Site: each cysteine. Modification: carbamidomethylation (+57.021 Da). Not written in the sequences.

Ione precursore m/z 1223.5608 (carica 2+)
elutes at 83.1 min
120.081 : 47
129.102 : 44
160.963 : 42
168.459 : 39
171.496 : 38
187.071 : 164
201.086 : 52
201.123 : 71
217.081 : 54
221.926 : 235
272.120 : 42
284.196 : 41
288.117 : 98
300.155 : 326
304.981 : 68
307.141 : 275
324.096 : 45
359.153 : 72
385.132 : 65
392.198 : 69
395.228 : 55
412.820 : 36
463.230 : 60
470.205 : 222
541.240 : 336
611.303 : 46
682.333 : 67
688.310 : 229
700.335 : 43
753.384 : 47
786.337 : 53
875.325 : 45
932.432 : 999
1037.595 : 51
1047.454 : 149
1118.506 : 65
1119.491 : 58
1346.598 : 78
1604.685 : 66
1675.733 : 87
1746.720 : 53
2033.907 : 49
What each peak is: 307.141 [y2], 470.205 [y3], 541.240 [y4], 688.310 [y5], 932.432 [y7], 1047.454 [y8], 1118.506 [y9], 1346.598 [y11], 1604.685 [y13], 1675.733 [y14], 2033.907 [y18], 187.071 [b2], 300.155 [b3], 129.102 [y1-H2O], 395.228 [b4-H2O], 611.303 [b6-H2O], 682.333 [b7-H2O], 753.384 [b8-H2O], 201.086 [int. EA], 201.123 [int. LS], 217.081 [int. SE], 284.196 [int. GLL], 288.117 [int. SEA], 359.153 [int. SEAA], 392.198 [int. PFF], 463.230 [int. PFFA], 120.081 [Imm-F]
ID: EGLLSEAAAEEDIADPFFAYCK
How sure: 0.99
Mods: only the fixed ones
Formula: C109H160N24O38S
Calculated mass: 2445.1046 Da
Mass error: +1.0 ppm
Explained intensity: 81%
From protein: PHD finger protein 14 (Phf14, Q9D4H9)
Protein positions: 468-489
Observed mass: 2445.107 Da

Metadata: Source organism: Mus musculus. Proteins were subjected to digestion with trypsin. Spectra were acquired by HCD fragmentation; the instrument was Q Exactive HF.